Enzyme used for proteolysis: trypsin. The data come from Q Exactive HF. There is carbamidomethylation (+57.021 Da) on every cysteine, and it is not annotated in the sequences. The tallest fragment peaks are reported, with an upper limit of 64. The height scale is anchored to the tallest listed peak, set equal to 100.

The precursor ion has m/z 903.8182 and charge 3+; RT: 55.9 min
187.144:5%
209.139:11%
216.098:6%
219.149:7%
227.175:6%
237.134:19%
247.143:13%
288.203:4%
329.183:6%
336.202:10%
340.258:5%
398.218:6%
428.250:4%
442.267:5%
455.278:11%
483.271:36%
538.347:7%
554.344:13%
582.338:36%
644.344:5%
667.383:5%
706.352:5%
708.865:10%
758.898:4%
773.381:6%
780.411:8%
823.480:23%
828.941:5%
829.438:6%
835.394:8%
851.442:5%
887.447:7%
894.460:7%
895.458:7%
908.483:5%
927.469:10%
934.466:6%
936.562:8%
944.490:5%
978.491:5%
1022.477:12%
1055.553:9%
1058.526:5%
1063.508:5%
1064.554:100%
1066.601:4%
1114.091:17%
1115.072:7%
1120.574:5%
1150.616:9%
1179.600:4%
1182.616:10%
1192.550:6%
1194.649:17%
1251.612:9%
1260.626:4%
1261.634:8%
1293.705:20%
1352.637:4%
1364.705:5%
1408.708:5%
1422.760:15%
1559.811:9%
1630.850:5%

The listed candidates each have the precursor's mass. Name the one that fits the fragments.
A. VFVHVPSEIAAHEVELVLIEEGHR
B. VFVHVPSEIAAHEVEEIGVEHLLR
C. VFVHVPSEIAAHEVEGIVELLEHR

VFVHVPSEIAAHEVEEIGVEHLLR, choice B.

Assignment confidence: 99%
Assigned peaks: 209.14: int VH-CO, 219.15: a2+, 227.18: int LL, 237.13: int VH, 247.14: b2+, 288.20: y2+, 336.20: int VHV, 455.28: a4+, 483.27: b4+, 538.35: y4+, 554.34: a5+, 582.34: b5+, 644.34: b12++, 667.38: y5+, 708.87: b13++, 780.41: y13++, 823.48: y7+, 851.44: y15++, 887.45: b16++, 895.46: b8+, 936.56: y8+, 1055.55: y19-H2O++, 1064.55: y19++, 1114.09: y20++, 1150.62: b11+, 1182.62: y21++, 1194.65: y10+, 1293.71: y11+, 1422.76: y12+, 1559.81: y13+, 1630.85: y14+
Further peaks fit a co-eluting peptide: NTLLIMTSNVGSSVIEK/2 at m/z 903.49, with 216.10: b2+, 329.18: b3+, 442.27: b4+, 1120.57: y11+, 1364.71: y13+